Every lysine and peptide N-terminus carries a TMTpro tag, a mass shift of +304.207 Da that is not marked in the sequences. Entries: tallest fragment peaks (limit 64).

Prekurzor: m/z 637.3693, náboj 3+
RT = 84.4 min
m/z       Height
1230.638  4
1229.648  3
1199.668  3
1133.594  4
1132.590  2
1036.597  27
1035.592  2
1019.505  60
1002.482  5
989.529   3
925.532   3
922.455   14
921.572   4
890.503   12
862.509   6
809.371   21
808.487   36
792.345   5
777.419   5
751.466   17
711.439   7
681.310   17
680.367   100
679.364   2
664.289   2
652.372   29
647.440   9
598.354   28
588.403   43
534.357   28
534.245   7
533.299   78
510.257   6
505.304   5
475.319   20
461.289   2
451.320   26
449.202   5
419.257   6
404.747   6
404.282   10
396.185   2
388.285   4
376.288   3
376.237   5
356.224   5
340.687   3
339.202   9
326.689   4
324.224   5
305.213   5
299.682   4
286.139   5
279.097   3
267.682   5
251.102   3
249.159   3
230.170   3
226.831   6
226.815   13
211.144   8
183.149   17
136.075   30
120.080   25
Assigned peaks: 451.32: y1 +K, 598.35: y2 +M(ox), 299.68: y2++, 711.44: y3 +L, 356.22: y3++, 989.53: y5 +DY, 404.28: b1 +V, 475.32: b2 +A, 588.40: b3 +L, 751.47: b4 +Y, 808.49: b5 +G, 921.57: b6 +I, 1036.60: b7 +D, 1199.67: b8 +Y, 534.36: y2-CH4SO, 267.68: y2-CH4SO++, 647.44: y3-CH4SO, 324.22: y3-CH4SO++, 925.53: y5-CH4SO, 376.29: a1, 286.14: int GID, 449.20: int YGID, 136.08: Imm-Y, 305.21: cleaved tag
Leading candidate: VALYGIDYLM(ox)K (0.99)
Chemical formula: C77[13C]14H146N14[15N]4O23S
Monoisotopic mass: 1909.0880 Da
Precursor error: -1.0 ppm
Matched intensity: 39%
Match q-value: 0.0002
Neutral mass: 1909.086 Da
Order taken from the database: none
Probable co-eluting peptide: GGNFPLPLQFNNMR [z=3] - 419.26: b2, 533.30: b3, 534.25: y4, 680.37: b4, 681.31: y5, 777.42: b5, 809.37: y6, 890.50: b6, 922.46: y7, 1019.51: y8, 1132.59: y9, 1229.65: y10

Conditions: Peptides were produced with trypsin as the protease. Acquisition instrument: Orbitrap Fusion Lumos.